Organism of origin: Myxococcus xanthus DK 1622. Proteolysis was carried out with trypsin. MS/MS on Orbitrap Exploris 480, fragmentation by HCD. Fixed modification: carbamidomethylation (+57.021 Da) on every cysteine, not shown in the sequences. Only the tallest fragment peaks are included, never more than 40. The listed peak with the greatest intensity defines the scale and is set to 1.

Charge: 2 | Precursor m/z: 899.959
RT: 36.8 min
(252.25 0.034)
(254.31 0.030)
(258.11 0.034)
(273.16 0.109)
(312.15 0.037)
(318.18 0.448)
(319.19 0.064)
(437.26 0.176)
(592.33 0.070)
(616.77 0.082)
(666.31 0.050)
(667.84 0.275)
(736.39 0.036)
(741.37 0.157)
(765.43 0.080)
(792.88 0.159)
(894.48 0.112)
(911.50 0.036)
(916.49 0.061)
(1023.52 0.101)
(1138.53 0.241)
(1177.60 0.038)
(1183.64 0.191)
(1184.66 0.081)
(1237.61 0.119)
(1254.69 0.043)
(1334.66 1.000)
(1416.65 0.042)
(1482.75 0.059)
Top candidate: IGFFPVDEESLNYLR
Probability: 90%
Theoretical neutral mass: 1797.8938 Da; Intensity explained: 65%; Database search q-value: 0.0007; Source protein: Aconitate hydratase (acnA, Q1DCK3); Position in protein: 308-322; Organism: Myxococcus xanthus; Precursor neutral mass: 1797.903 Da; Specificity: one end was not made by the enzyme
Ions assigned:
312.15: internal PVD
318.18: b3
667.84: y11++
741.37: y12++
765.43: y6
894.48: y7
1023.52: y8
1138.53: y9
1237.61: y10
1334.66: y11